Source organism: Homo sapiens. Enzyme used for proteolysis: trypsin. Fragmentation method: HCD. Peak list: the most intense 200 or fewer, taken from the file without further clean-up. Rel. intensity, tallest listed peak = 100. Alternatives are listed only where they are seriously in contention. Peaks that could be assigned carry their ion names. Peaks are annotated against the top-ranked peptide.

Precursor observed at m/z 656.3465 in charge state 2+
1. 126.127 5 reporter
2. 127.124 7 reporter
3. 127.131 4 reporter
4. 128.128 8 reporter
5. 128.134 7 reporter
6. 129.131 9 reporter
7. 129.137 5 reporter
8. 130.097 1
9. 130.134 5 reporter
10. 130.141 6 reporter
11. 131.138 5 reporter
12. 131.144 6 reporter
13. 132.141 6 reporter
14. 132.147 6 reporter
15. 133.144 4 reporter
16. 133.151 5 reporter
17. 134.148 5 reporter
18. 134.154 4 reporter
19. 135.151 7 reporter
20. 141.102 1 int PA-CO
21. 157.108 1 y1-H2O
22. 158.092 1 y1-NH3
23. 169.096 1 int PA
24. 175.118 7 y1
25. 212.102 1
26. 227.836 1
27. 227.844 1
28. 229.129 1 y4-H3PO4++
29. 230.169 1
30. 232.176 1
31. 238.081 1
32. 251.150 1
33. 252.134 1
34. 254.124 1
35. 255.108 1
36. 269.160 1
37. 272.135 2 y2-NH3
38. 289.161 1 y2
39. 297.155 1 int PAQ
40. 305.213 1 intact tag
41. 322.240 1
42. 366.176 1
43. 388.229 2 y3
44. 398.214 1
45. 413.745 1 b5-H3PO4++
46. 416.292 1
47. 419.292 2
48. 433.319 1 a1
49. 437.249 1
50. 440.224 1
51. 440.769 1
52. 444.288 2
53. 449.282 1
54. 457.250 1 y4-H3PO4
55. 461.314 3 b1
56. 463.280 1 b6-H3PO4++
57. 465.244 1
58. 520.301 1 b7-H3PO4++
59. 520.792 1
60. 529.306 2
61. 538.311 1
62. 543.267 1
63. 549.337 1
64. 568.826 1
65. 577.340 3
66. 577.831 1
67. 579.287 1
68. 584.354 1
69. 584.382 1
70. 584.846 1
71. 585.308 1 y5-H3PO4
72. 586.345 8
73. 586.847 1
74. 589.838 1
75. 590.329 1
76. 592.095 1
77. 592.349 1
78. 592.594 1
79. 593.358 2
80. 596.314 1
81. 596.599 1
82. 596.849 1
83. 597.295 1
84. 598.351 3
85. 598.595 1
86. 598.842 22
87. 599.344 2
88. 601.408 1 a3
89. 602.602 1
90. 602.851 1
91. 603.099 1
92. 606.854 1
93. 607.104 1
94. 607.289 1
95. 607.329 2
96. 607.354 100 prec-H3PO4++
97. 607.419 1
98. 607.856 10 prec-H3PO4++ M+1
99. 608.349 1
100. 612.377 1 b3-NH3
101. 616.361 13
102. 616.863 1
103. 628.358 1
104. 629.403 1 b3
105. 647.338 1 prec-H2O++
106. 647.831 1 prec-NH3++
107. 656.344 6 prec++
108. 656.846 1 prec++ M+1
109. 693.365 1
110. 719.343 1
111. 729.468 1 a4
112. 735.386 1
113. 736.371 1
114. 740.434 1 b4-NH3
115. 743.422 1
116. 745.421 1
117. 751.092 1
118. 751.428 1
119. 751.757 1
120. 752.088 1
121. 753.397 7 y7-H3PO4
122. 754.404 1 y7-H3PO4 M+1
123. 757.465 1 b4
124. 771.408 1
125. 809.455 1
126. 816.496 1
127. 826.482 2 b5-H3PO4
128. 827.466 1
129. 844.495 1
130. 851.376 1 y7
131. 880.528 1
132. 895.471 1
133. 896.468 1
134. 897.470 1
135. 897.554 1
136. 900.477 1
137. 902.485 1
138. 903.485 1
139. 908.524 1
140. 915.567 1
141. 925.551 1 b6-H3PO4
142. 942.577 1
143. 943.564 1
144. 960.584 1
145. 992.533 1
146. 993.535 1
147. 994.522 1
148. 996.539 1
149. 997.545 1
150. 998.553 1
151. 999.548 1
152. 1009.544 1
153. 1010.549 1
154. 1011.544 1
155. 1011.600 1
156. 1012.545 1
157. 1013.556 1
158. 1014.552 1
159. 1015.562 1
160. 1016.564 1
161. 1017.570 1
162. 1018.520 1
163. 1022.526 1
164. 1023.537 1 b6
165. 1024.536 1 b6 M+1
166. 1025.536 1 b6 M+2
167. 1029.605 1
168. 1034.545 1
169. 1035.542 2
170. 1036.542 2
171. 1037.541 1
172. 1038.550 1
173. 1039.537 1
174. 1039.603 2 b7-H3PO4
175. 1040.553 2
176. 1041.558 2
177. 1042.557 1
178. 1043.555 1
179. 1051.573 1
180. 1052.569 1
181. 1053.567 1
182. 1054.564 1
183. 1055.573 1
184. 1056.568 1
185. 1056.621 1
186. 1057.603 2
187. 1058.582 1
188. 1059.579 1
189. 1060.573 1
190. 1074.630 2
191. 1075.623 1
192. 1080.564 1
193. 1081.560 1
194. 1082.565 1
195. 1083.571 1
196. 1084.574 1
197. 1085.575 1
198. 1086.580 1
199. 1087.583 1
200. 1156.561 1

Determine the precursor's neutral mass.
By the relation M = (m/z − 1.00728) × 2, M is 1310.678 Da.

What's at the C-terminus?
R = arginine.

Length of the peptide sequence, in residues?
Number of residues: 8.

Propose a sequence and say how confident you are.
(+304.21)-RPAQS(+79.97)VNR
How sure: 99%

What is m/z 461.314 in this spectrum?
At m/z 461.314 the ion is b1, which denotes the first residue (R), charge 1+.